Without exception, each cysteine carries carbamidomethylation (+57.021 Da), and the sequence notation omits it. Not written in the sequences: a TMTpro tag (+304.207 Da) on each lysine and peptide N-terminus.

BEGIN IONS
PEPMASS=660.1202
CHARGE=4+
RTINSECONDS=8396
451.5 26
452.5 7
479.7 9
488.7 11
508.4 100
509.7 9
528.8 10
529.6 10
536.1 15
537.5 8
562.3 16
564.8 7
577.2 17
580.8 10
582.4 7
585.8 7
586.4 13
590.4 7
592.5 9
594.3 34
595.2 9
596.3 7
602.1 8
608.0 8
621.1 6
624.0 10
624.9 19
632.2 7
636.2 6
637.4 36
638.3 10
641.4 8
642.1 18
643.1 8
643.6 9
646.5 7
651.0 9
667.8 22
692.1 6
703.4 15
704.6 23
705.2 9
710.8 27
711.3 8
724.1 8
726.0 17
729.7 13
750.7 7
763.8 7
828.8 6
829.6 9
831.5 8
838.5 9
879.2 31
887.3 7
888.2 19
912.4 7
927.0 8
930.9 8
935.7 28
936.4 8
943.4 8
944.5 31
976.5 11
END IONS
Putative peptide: WVLTDGPNPPYMVLLEGK (0.90)
Formula: C111[13C]14H195N23[15N]4O32S
Calculated mass: 2636.4533 Da
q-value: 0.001
Precursor neutral mass: 2636.452 Da
Stretches of unproven order: W1-V2, T4-G6, P7-N8, P9-M12, G17-K18
Fragment ions: 508.4 -> y2, 562.3 -> a2, 590.4 -> b2, 594.3 -> b8 2+, 637.4 -> y3, 638.3 -> y3 isotope, 703.4 -> b3, 726.0 -> y10 2+, 831.5 -> y12 2+, 838.5 -> b12 2+, 879.2 -> b13-H2O 2+, 888.2 -> b13 2+, 944.5 -> b14 2+, 976.5 -> b6

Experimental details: The sample derives from Mus musculus. Sample details: material: retina; mixed conditions: nine mouse strains at 4, 12 and 18 months, both sexes, plus pooled carrier channel. The sample was digested using trypsin. The peptide ions were fragmented by CID; the mass spectrometer was Orbitrap Eclipse. The fragment scans are low resolution (about ±0.5 m/z).